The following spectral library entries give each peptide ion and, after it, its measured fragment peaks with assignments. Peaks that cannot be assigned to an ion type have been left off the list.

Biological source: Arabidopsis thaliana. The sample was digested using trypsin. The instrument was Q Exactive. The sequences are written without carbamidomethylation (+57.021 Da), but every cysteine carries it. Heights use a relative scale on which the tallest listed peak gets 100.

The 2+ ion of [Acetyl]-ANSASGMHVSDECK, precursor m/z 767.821
1220.485 10.37 = y11
1149.459 16.02 = y10
1062.429 13.42 = y9
874.367 12.18 = y7
798.311 10.45 = b8
737.307 11.05 = y6
638.248 15.99 = y5
575.234 8.88 = y10^2+
512.216 13.95 = b6-18
368.157 11.71 = b4-18
315.133 9.67 = b3
307.144 27.73 = y2
297.120 41.89 = b3-18
287.138 8.80 = a3
228.098 45.94 = b2
147.114 40.64 = y1
130.087 13.49 = y1-17
129.103 100.00 = y1-18
Estimated probability: 0.99

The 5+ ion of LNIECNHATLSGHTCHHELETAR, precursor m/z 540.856
910.435 45.43 = y16^2+
874.904 52.96 = y15^2+
855.438 19.29 = y7
824.382 28.54 = y14^2+
787.683 58.18 = y20^3+ isotope
787.345 25.24 = y20^3+
767.847 72.00 = y13^2+
758.837 20.35 = y13-18^2+
744.334 20.74 = b6
724.337 27.05 = b13^2+
718.376 63.30 = y6
652.983 26.53 = y17^3+
647.308 18.97 = b12-17^2+
627.290 55.15 = b11^2+
589.330 69.12 = y5
572.305 27.30 = y5-17
512.235 20.23 = y13^3+
496.749 19.57 = y8^2+
459.221 17.80 = y4-17
428.220 70.06 = y7^2+
228.135 100.00 = b2
211.109 56.49 = b2-17
200.140 92.74 = a2
175.120 68.37 = y1
Estimated probability: 0.99

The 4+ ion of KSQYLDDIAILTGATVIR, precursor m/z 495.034
1147.603 10.05 = b10
1034.520 33.86 = b9
1014.632 8.12 = y10
963.483 17.16 = b8
943.601 12.60 = y9
850.400 91.46 = b7
832.380 7.86 = b7-18
830.516 60.79 = y8
812.506 33.25 = y8-18
735.370 11.86 = b6
727.415 9.35 = y14-17^2+
717.431 100.00 = y7
699.421 42.53 = y7-18
620.344 16.78 = b5
616.381 82.76 = y6
598.371 26.83 = y6-18
559.362 21.25 = y5
507.263 46.44 = b4
490.230 9.31 = b4-17
489.248 7.39 = b4-18
488.322 56.84 = y4
415.185 21.46 = internal DDIA
406.754 10.52 = y8-18^2+
387.274 39.43 = y3
379.161 16.56 = internal SQY
344.195 13.79 = b3
344.147 25.02 = internal LDD
300.156 13.24 = internal DIA
299.687 6.65 = y6-18^2+
298.215 9.52 = internal IAI
288.205 48.56 = y2
271.178 12.27 = y2-17
231.063 9.09 = internal DD
230.116 8.07 = internal TGA
229.120 17.86 = internal LD
227.177 10.25 = internal IL
216.136 6.62 = b2
216.099 15.25 = internal SQ
215.140 14.40 = internal LT
201.125 28.52 = internal TV
199.182 21.45 = internal IL-28
197.129 8.14 = internal LT-18
187.145 14.84 = internal LT-28
185.130 37.77 = internal IA
175.120 40.09 = y1
173.130 28.10 = internal TV-28
159.078 9.78 = internal TG
157.135 56.35 = internal IA-28
136.077 42.43 = imm(Y)
Estimated probability: 0.99

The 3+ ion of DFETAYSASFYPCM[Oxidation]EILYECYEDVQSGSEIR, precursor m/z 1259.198
1734.735 85.40 = y14
1571.669 80.27 = y13
1553.659 16.48 = y13-18
1442.628 66.60 = y12
1282.597 63.67 = y11
1247.540 26.15 = y20^2+
1215.534 15.00 = y20-64^2+
1119.531 65.58 = y10
990.492 73.97 = y9
875.463 68.46 = y8
867.363 14.87 = b8-18
776.396 100.00 = y7
760.341 52.05 = internal PCM[Oxidation]EIL
759.368 19.07 = y7-17
758.388 17.43 = y7-18
727.295 29.93 = b6
709.286 20.01 = b6-18
647.256 77.98 = internal PCM[Oxidation]EI
564.239 26.46 = b5
561.303 47.71 = y5
546.222 44.87 = b5-18
534.170 80.22 = internal PCM[Oxidation]E
493.198 15.52 = b4
475.181 20.37 = b4-18
417.249 15.97 = y3
405.128 28.52 = internal PCM[Oxidation]
392.148 16.27 = b3
288.205 48.56 = y2
277.120 15.78 = internal FE
263.104 16.89 = b2
258.092 23.55 = internal PC
235.109 38.96 = a2
175.120 57.67 = y1
136.076 47.88 = imm(Y)
120.082 33.11 = imm(F)
Estimated probability: 0.99

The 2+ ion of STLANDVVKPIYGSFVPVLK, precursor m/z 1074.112
1775.032 3.39 = y16
1691.908 15.45 = b16
1592.844 4.82 = b15
1545.955 3.76 = y14
1446.873 14.10 = y13
1445.767 4.30 = b14
1347.812 20.00 = y12
1219.714 52.00 = y11
1138.658 3.58 = b11
1009.576 6.99 = y9
991.566 7.64 = y9-18
846.514 7.09 = y8
800.418 7.05 = b8
783.399 5.10 = b8-17
782.408 6.00 = b8-18
701.349 11.00 = b7
684.326 9.78 = b7-17
683.337 8.78 = b7-18
673.355 4.22 = a7
665.331 13.07 = internal PIYGSF
602.280 15.11 = b6
585.256 7.81 = b6-17
584.265 5.73 = b6-18
555.391 6.09 = y5
456.320 100.00 = y4
414.200 7.02 = internal LAND
373.210 9.12 = b4
329.147 7.23 = internal NDV
310.214 14.31 = internal PVL
302.172 9.86 = b3
301.116 5.01 = internal AND
284.162 18.29 = b3-18
260.198 30.98 = y2
242.187 4.94 = y2-18
230.078 3.81 = internal ND
197.129 23.27 = internal VP
189.088 4.32 = b2
169.134 12.04 = internal VP-28
147.114 9.89 = y1
130.087 4.14 = y1-17
129.103 19.03 = y1-18
120.082 10.93 = imm(F)
Estimated probability: 0.99

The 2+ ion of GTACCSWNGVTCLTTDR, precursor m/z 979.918
1569.667 39.48 = y13
1409.652 63.92 = y12
1322.620 49.32 = y11
1136.541 77.78 = y10
1022.504 92.72 = y9
1005.458 10.57 = y9-17
965.472 13.34 = y8
866.408 100.00 = y7
765.359 34.64 = y6
605.326 11.70 = y5
492.242 47.34 = y4
391.196 25.24 = y3
390.146 6.93 = b4
321.069 7.27 = internal CC
290.149 5.94 = y2
212.104 13.88 = b3-18
175.120 36.13 = y1
159.093 4.39 = imm(W)
133.044 12.01 = imm(C(cam))
Estimated probability: 0.99